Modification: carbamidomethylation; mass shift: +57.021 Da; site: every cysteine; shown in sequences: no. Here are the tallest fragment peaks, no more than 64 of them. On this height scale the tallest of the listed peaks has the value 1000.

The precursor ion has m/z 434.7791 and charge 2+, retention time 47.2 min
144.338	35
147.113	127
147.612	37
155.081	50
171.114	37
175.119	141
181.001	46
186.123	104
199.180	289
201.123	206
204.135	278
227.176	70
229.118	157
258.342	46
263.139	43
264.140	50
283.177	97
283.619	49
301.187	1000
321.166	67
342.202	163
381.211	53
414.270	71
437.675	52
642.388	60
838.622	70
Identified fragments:
- 147.113: y1
- 155.081: PG internal
- 186.123: y2-H2O
- 199.180: a2
- 201.123: LD-CO internal
- 204.135: y2
- 227.176: b2
- 229.118: LD internal
- 283.177: y3-H2O
- 301.187: y3
- 342.202: b3
- 414.270: y4
- 642.388: y6
Candidate sequences: {"ILDIIPGK": "99%"}
PTMs: none; Formula: C41H73N9O11; Calculated mass: 867.5430 Da; Precursor mass error: +0.8 ppm; Bonds covered: 6 of 7; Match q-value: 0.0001; Organism: Madurella mycetomatis; Observed mass: 867.544 Da; Stretches of unproven order: none

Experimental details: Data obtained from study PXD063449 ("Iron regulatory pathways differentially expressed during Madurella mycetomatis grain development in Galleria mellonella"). Species: Madurella mycetomatis. Proteins were subjected to digestion with trypsin. Instrument used: Q Exactive. Fragmentation used: HCD.